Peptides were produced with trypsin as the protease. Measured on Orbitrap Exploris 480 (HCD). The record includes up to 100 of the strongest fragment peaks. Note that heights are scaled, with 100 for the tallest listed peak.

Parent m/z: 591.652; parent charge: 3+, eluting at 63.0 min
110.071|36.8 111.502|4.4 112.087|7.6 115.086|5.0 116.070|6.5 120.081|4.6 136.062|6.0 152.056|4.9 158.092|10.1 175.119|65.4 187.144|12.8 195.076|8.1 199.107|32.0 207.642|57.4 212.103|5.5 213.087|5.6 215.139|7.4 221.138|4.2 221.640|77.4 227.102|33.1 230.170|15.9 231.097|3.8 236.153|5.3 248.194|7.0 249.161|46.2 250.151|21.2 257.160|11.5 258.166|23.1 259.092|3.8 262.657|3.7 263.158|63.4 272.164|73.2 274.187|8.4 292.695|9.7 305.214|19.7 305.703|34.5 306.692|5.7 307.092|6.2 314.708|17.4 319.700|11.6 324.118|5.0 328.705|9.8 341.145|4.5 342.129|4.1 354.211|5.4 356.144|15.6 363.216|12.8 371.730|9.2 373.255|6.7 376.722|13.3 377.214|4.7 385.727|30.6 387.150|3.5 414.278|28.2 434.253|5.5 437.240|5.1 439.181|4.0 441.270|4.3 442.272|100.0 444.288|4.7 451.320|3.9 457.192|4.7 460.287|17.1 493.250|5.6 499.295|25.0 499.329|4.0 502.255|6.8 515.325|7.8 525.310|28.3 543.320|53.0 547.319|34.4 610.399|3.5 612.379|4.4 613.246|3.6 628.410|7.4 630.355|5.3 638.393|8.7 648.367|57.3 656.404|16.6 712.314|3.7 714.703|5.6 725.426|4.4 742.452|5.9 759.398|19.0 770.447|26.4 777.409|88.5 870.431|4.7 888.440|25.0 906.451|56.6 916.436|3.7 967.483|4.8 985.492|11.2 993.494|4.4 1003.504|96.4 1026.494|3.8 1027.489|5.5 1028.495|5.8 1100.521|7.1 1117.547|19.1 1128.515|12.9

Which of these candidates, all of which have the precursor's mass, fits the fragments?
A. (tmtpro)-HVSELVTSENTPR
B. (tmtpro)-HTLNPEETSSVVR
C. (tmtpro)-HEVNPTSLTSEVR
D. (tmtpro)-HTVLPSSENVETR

B: (tmtpro)-HTLNPEETSSVVR. Tally of matched b and y ions: 3 for A, 20 for B, 4 for C and 5 for D.

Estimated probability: 0.99
Ions assigned: y1 (175.119), y2 (274.187), y3 (373.255), y4 (460.287), y5 (547.319), y6 (648.367), y7 (777.409), y8 (906.451), y9 (1003.504), y9^2+ (502.255), y10 (1117.547), b1 (442.272), b1^2+ (221.640), b2 (543.320), b2^2+ (272.164), b3 (656.404), b3^2+ (328.705), b4 (770.447), b4^2+ (385.727), b5^2+ (434.253), y1-17 (158.092), y2-17 (257.160), y6-18 (630.355), y7-18 (759.398), y8-18 (888.440), y9-18 (985.492), y9-18^2+ (493.250), y10-17 (1100.521), b2-18 (525.310), b2-18^2+ (263.158), b3-18 (638.393), b3-18^2+ (319.700), b4-18^2+ (376.722), b4-17^2+ (377.214), a1 (414.278), a2 (515.325), a3 (628.410), a4 (742.452), int TL-28 (187.144), int PE-28 (199.107), int NP (212.103), int ET-18 (213.087), int TL (215.139), int PE (227.102), int ET (231.097), int EE (259.092), int NPE (341.145), int PEE (356.144), int PEET (457.192), imm H (110.071), imm R-17 (112.087), whole tag (305.214)